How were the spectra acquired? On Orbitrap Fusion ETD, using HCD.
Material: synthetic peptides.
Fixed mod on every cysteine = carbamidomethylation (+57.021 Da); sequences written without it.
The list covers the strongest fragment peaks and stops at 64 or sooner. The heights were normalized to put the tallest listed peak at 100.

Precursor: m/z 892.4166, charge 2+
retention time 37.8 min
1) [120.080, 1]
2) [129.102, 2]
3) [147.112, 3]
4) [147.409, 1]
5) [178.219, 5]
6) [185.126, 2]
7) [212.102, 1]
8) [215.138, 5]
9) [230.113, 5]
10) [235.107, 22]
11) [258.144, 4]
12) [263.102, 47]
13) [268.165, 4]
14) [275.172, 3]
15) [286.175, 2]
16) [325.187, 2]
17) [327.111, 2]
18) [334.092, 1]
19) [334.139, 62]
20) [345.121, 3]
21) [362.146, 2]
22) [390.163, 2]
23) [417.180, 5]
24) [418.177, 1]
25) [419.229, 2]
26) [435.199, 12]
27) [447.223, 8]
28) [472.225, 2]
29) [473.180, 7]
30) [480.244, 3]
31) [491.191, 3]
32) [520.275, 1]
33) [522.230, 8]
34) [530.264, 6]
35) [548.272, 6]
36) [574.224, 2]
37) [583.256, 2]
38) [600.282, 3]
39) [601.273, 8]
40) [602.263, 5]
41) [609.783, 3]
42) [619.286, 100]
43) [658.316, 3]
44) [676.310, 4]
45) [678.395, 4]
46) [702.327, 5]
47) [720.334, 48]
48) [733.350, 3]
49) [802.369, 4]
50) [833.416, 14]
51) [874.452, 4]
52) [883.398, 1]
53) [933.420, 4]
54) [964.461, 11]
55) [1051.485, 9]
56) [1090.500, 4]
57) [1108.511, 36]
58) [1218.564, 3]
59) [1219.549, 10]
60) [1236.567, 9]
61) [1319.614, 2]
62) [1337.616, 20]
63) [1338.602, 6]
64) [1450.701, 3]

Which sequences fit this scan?
DFALTQGSMITPSCQK
Confidence: 90%
Other possibilities: none

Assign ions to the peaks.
[(147.112, "y1"), (275.172, "y2"), (435.199, "y3"), (522.230, "y4"), (619.286, "y5"), (720.334, "y6"), (833.416, "y7"), (964.461, "y8"), (1051.485, "y9"), (1108.511, "y10"), (1236.567, "y11"), (1337.616, "y12"), (1450.701, "y13"), (263.102, "b2"), (334.139, "b3"), (447.223, "b4"), (548.272, "b5"), (733.350, "b7"), (129.102, "y1-H2O"), (258.144, "y2-NH3"), (418.177, "y3-NH3"), (601.273, "y5-H2O"), (602.263, "y5-NH3"), (702.327, "y6-H2O"), (1090.500, "y10-H2O"), (1218.564, "y11-H2O"), (1219.549, "y11-NH3"), (609.783, "y11-H2O 2+"), (1319.614, "y12-H2O"), (530.264, "b5-H2O"), (658.316, "b6-H2O"), (802.369, "b8-H2O"), (933.420, "b9-H2O"), (235.107, "a2"), (419.229, "a4"), (520.275, "a5"), (185.126, "internal AL"), (212.102, "internal TQ-H2O"), (215.138, "internal LT"), (230.113, "internal TQ"), (268.165, "internal ALT-H2O"), (286.175, "internal ALT"), (327.111, "internal PSC-H2O"), (345.121, "internal PSC"), (473.180, "internal PSCQ"), (120.080, "immonium F"), (1338.602, "y12 M+1")]

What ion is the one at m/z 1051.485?
mz=1051.485; ion=y9; description=the last 9 residues (SMITPSCQK), charge 1+

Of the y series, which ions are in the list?
y1, y2, y3, y4, y5, y6, y7, y8, y9, y10, y11, y12 and y13.